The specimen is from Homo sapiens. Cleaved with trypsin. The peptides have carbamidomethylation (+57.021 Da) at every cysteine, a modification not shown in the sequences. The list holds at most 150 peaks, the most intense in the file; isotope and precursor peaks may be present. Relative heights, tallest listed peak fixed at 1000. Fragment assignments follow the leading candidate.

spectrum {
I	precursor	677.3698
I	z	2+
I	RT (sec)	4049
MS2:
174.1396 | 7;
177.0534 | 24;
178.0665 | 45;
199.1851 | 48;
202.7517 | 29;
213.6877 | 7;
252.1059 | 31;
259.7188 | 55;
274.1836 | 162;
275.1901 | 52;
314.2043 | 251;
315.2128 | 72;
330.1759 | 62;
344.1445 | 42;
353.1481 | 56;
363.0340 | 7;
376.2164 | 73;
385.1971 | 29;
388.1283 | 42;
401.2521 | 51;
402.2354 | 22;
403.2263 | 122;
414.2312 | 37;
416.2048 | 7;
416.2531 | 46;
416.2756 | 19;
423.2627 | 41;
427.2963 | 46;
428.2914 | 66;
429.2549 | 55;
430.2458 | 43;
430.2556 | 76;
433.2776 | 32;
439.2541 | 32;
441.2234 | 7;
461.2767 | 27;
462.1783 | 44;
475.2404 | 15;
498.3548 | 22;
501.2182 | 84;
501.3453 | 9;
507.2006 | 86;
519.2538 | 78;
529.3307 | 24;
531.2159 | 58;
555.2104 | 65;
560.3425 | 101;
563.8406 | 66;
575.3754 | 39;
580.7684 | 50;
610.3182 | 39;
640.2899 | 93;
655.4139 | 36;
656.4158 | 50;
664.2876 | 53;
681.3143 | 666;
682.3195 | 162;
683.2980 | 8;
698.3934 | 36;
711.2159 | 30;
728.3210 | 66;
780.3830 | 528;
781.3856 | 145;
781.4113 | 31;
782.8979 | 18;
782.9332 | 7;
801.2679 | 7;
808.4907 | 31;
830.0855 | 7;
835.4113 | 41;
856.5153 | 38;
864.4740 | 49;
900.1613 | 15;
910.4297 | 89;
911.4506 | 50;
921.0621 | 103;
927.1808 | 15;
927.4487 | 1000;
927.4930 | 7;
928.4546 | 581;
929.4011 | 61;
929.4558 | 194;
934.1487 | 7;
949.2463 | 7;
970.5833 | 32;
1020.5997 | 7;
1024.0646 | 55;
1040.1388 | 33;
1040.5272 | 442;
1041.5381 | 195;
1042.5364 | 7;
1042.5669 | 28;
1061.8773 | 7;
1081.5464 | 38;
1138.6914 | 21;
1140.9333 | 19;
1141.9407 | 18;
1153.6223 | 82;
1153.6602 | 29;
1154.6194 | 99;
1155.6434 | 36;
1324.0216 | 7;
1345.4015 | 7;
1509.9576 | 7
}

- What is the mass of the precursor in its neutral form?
  First m/z − 1.00728, then × 2: 1352.725 Da.

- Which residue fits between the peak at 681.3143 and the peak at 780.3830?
  The observed gap, 99.0687, agrees with the residue mass of valine (V), 99.0684.

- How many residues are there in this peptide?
  A total of 11 residues.

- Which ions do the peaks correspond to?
    274.1836 y2
  403.2263 y3
  681.3143 y5
  780.3830 y6
  927.4487 y7
  1040.5272 y8
  1153.6223 y9
  314.2043 b3
  664.2876 y5-17
  910.4297 y7-17
  655.4139 b6-18
  344.1445 int DEV
  507.2006 int VYDE
  275.1901 y2 isotope
  682.3195 y5 isotope
  781.3856 y6 isotope
  928.4546 y7 isotope
  929.4558 y7 2nd isotope
  1041.5381 y8 isotope
  1042.5364 y8 2nd isotope
  1154.6194 y9 isotope

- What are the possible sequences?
  SLLIFVYDEVR, high, 99%

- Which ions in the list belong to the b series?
  b3.

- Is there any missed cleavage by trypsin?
  Count: 0.

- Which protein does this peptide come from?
  Sodium/potassium-transporting ATPase subunit alpha-1 (ATP1A1, P05023), residues 995 to 1005.

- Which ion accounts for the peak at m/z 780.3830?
  mz=780.3830; ion=y6; description=the last 6 residues (VYDEVR), charge 1+